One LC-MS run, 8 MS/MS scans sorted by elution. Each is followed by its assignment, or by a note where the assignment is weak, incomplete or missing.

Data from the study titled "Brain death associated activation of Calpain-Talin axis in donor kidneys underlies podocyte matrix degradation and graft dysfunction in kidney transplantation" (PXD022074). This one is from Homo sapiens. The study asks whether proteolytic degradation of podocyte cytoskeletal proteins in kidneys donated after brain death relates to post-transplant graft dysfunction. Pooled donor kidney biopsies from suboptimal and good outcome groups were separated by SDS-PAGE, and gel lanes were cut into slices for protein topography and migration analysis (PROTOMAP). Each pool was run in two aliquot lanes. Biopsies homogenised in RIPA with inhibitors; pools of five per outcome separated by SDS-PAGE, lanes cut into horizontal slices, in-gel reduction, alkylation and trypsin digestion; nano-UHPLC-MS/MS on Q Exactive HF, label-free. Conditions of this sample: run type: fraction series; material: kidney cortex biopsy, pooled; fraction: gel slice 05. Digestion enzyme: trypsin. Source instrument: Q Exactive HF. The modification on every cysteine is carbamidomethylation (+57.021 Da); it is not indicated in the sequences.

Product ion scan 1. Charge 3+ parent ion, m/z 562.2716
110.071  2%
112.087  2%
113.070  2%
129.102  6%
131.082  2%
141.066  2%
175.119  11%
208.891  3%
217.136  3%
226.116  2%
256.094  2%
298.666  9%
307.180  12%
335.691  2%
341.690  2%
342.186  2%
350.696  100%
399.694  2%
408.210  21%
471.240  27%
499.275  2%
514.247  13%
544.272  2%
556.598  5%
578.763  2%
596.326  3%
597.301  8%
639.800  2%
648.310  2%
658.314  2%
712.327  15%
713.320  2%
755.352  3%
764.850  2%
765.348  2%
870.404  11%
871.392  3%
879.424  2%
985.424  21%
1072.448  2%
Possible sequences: {"GTDVREPDDSPQGRR": "high, 90%"}
Molecular formula: C66H109N25O27
Source protein: C-type mannose receptor 2 (MRC2, Q9UBG0)
Interpreted peaks: 112.087 imm R-NH3, 131.082 a2, 141.066 b2-H2O, 175.119 y1, 226.116 int PQ, 256.094 b3-H2O, 298.666 y5-NH3++, 307.180 y5++, 341.690 y6-H2O++, 342.186 y6-NH3++, 350.696 y6++, 399.694 y7-NH3++, 408.210 y7++, 471.240 y12+++, 499.275 y4-NH3, 514.247 y9++, 556.598 prec-NH3+++, 578.763 y10++, 596.326 y5-NH3, 648.310 y11-NH3++, 658.314 b6, 755.352 y13-NH3++, 870.404 b8, 985.424 b9, 1072.448 b10

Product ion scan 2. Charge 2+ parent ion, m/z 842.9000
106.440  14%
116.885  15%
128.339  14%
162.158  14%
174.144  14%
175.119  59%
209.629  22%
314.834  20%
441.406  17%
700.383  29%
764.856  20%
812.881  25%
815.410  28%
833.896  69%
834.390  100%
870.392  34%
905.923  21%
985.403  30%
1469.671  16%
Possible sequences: {"GTDVREPDDSPQGRR": "low, 60%"}
Interpreted peaks: 175.119 y1, 700.383 y6, 815.410 y7, 833.896 prec-H2O++, 834.390 prec-NH3++, 870.392 b8

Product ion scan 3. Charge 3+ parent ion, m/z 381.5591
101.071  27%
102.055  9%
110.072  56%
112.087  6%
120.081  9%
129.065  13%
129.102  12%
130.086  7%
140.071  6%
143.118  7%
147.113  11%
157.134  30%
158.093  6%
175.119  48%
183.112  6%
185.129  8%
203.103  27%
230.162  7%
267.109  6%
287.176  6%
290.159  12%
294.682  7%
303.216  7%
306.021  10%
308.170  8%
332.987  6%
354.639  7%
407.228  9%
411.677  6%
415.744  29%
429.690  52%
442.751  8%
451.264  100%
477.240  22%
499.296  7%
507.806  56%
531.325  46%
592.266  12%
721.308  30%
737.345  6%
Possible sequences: {"GALALEEKRR": "high, 95%"}
Molecular formula: C48H87N17O15
Source protein: Myosin-9 (MYH9, P35579)
Interpreted peaks: 101.071 a2, 102.055 imm E, 112.087 imm R-NH3, 129.065 b2, 157.134 int AL-CO, 158.093 y1-NH3, 175.119 y1, 185.129 int AL, 230.162 y3++, 294.682 y4++, 407.228 y6-NH3++, 415.744 y6++, 442.751 y7-NH3++, 451.264 y7++, 499.296 y8-NH3++, 507.806 y8++

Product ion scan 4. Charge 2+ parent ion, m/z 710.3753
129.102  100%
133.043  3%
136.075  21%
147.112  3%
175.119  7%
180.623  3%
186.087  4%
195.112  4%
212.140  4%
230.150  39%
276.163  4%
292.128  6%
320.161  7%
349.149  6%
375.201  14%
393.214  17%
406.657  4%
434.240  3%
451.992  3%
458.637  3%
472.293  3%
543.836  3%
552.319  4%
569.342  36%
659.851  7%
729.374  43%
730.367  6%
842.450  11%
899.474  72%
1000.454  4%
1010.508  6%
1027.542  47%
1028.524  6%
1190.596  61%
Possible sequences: {"TKYQGICPPVTR": "very high, 99%"}
Molecular formula: C62H102N18O18S
Source protein: Angiotensin-converting enzyme (ACE, P12821)
Interpreted peaks: 133.043 imm C(cam), 136.075 imm Y, 175.119 y1, 186.087 int QG, 195.112 int PP, 212.140 b2-H2O, 230.150 b2, 276.163 y2, 292.128 int YQ, 349.149 int YQG, 375.201 b3-H2O, 393.214 b3, 472.293 y4, 552.319 y5-NH3, 569.342 y5, 659.851 y11++, 729.374 y6, 842.450 y7, 899.474 y8, 1010.508 y9-NH3, 1027.542 y9, 1190.596 y10

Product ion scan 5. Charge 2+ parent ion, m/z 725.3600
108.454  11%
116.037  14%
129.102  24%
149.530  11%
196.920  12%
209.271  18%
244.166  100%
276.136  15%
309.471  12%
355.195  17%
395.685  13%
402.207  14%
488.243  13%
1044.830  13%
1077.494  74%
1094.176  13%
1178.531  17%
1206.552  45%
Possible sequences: {"VRYTNWAADEPK": "high, 90%"}
Molecular formula: C65H96N18O20
Source protein: Macrophage mannose receptor 1 (MRC1, P22897)
Interpreted peaks: 129.102 y1-H2O, 244.166 y2, 355.195 y3-H2O, 402.207 b3-NH3, 488.243 y4, 1077.494 b9, 1206.552 b10

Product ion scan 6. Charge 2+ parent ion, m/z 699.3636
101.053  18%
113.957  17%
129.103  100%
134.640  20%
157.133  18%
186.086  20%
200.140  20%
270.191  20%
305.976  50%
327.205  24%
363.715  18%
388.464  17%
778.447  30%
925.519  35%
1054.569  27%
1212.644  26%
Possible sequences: {"GQGTEFNLTFRK": "high, 90%"}
Molecular formula: C62H96N18O19
Source protein: DnaJ homolog subfamily C member 13 (DNAJC13, O75165)
Interpreted peaks: 129.103 y1-H2O, 186.086 b2, 778.447 y6, 925.519 y7, 1054.569 y8, 1212.644 y10

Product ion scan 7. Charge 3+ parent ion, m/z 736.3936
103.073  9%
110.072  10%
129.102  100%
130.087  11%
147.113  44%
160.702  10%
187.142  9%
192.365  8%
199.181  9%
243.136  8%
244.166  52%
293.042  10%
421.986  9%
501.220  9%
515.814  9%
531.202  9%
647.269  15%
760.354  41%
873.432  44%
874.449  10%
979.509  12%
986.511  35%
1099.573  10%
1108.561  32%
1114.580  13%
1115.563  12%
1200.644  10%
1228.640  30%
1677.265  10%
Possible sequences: {"KMEEEILLLEDQNSKFIK": "high, 90%"}
Molecular formula: C98H163N23O32S
Source protein: Myosin-10 (MYH10, P35580)
Interpreted peaks: 129.102 y1-H2O, 130.087 y1-NH3, 147.113 y1, 501.220 int EEEI, 647.269 b5, 760.354 b6, 873.432 b7, 979.509 y8, 986.511 b8, 1108.561 y9, 1200.644 a10, 1228.640 b10

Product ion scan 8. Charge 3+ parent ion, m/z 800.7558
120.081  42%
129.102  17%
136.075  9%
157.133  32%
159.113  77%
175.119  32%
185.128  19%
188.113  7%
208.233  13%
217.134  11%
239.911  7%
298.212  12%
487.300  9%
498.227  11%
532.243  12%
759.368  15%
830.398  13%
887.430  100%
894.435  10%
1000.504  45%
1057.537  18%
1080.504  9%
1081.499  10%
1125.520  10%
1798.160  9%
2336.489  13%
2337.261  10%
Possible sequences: {"AIIAWMEKNPFVLGANLNGGER": "high, 90%"}
Molecular formula: C108H170N30O30S
Source protein: Adipocyte enhancer-binding protein 1 (AEBP1, Q8IUX7)
Interpreted peaks: 120.081 imm F, 157.133 a2, 175.119 y1, 185.128 b2, 298.212 b3, 532.243 y5, 759.368 y7, 830.398 y8, 887.430 y9, 1000.504 y10, 1057.537 b9